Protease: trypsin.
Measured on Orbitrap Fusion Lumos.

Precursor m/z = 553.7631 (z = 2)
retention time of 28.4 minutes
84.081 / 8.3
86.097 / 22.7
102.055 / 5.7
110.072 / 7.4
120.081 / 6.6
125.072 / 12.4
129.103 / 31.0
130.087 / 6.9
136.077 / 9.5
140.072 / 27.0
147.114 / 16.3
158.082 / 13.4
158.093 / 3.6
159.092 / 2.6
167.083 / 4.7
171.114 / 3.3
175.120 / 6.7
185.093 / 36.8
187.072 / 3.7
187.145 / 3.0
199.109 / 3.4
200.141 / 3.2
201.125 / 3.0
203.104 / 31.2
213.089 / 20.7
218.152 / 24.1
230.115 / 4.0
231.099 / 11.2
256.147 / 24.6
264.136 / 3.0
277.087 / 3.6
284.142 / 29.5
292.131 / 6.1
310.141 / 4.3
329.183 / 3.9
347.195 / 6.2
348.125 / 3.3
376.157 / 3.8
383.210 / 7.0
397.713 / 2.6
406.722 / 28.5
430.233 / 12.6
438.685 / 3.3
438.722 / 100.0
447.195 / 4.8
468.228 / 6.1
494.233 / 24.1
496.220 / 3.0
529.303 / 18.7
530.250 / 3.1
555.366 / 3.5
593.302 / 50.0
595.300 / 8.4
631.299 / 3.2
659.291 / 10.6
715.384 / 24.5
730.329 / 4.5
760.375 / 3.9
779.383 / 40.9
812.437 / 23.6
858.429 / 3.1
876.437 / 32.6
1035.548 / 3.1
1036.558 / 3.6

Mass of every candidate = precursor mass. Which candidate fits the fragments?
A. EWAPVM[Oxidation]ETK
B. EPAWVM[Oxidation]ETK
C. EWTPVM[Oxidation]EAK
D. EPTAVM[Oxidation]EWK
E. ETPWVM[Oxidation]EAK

E, ETPWVM[Oxidation]EAK. Matched b and y fragment ions: 2 for A, 2 for B, 5 for C, 2 for D and 9 for E.

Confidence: 99%
Ions assigned:
* 84.081 = imm K-NH3
* 102.055 = a1
* 129.103 = y1-H2O
* 130.087 = y1-NH3
* 147.114 = y1
* 159.092 = imm W
* 171.114 = int(TP-CO)
* 199.109 = int(TP)
* 200.141 = y2-H2O
* 201.125 = y2-NH3
* 203.104 = a2
* 213.089 = b2-H2O
* 218.152 = y2
* 231.099 = b2
* 256.147 = int(PW-CO)
* 277.087 = int(M[Oxidation]E)
* 284.142 = int(PW)
* 310.141 = b3-H2O
* 329.183 = y3-H2O
* 347.195 = y3
* 348.125 = int(M[Oxidation]EA)
* 376.157 = int(VM[Oxidation]E)
* 383.210 = int(PWV)
* 406.722 = y7-CH4SO++
* 430.233 = y4-CH4SO
* 438.722 = y7++
* 447.195 = int(VM[Oxidation]EA)
* 494.233 = y4
* 496.220 = b4-H2O
* 529.303 = y5-CH4SO
* 530.250 = int(PWVM[Oxidation])
* 593.302 = y5
* 659.291 = int(PWVM[Oxidation]E)
* 715.384 = y6-CH4SO
* 730.329 = int(PWVM[Oxidation]EA)
* 779.383 = y6
* 812.437 = y7-CH4SO
* 858.429 = y7-H2O
* 876.437 = y7